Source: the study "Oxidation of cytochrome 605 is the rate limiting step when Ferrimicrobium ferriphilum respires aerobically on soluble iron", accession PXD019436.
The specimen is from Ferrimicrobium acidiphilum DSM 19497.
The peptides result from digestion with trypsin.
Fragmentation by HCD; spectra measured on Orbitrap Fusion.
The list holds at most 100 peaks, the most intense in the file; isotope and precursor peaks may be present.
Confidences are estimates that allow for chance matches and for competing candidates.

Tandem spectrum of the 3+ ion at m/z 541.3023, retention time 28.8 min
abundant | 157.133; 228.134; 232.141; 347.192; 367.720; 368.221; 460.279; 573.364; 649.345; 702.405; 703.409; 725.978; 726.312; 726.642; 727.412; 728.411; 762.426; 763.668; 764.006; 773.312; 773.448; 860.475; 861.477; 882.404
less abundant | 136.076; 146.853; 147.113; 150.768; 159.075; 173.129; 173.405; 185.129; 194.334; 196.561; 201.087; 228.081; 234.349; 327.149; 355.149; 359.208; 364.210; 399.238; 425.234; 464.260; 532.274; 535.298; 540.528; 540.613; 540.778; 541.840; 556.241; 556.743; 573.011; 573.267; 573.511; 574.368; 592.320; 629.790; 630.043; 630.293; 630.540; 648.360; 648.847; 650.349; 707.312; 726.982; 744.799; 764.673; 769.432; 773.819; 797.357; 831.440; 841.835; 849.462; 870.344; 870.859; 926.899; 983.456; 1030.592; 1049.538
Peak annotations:
| m/z | ion |
|---|---|
| 147.113 | y1 |
| 347.192 | y3 |
| 460.279 | y4 |
| 573.364 | y5 |
| 702.405 | y6 |
| 773.448 | y7 |
| 860.475 | y8 |
| 1030.592 | y10 |
| 648.360 | y12++ |
| 228.134 | b3 |
| 464.260 | b5 |
| 592.320 | b6 |
| 649.345 | b7 |
| 762.426 | b8 |
| 849.462 | b9 |
| 425.234 | b9++ |
| 1049.538 | b11 |
| 831.440 | b9-H2O |
| 535.298 | precursor-H2O+++ |
| 157.133 | int. IA-CO |
| 159.075 | int. SA |
| 185.129 | int. IA |
| 201.087 | int. AE |
| 574.368 | y5 isotope |
| 650.349 | b7 isotope |
| 703.409 | y6 isotope |
| 861.477 | y8 isotope |
Sequence: GGLVHQGISAELIAEK
P(correct): 0.99
Next best: -
Mods: none | Molecular formula: C71H120N20O23 | Calculated monoisotopic mass: 1620.8835 Da | Precursor error: +1.0 ppm | Explained intensity: 45% | Cleavages seen: 12 of 15 | Protein: Beta-ketoadipyl-CoA thiolase (pcaF1, A0A0D8FWB8) | Precursor neutral mass: 1620.885 Da | Residues the ladder does not order: G1-L3, A14-E15